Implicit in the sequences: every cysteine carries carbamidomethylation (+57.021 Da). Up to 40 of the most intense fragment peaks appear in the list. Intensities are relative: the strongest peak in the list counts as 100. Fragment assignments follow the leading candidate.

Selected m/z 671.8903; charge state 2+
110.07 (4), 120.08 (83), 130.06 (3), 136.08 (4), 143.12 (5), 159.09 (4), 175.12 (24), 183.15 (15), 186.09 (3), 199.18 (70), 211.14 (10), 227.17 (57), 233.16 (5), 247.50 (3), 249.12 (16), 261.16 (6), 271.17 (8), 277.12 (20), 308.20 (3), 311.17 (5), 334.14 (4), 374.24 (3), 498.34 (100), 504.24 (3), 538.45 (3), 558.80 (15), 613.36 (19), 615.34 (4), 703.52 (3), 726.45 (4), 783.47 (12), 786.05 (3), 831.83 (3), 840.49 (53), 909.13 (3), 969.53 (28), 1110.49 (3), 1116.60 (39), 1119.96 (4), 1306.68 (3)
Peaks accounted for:
  175.12 y1
  498.34 y4
  613.36 y5
  726.45 y6
  783.47 y7
  840.49 y8
  969.53 y9
  1116.60 y10
  558.80 y10²⁺
  615.34 y11²⁺
  227.17 b2
  374.24 b3
  271.17 y2-NH3
  199.18 a2
  183.15 internal-PI-CO
  211.14 internal-PI
  233.16 internal-LF-CO
  249.12 internal-FE-CO
  261.16 internal-LF
  277.12 internal-FE
  334.14 internal-FEG
  120.08 Imm-F
Call: ILFEGGIDPILR 99%
Modifications: none
Monoisotopic mass: 1341.7656 Da
Precursor mass error: +0.3 ppm
Explained intensity: 91%
Bonds covered: 9 of 11
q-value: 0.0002
Protein match: peroxidase (bma-mlt-7, A0A0H5SIB9)
Order not fixed by the main ion series: P9-L11

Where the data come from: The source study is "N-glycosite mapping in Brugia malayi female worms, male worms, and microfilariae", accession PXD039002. The material is from Brugia malayi. Sample conditions: material: whole worms; time: adult female; treatment: PNGase F deglycosylation in 18O water; extract: total tryptic peptides (no enrichment). Proteolysis: trypsin. Acquired on Q Exactive with HCD.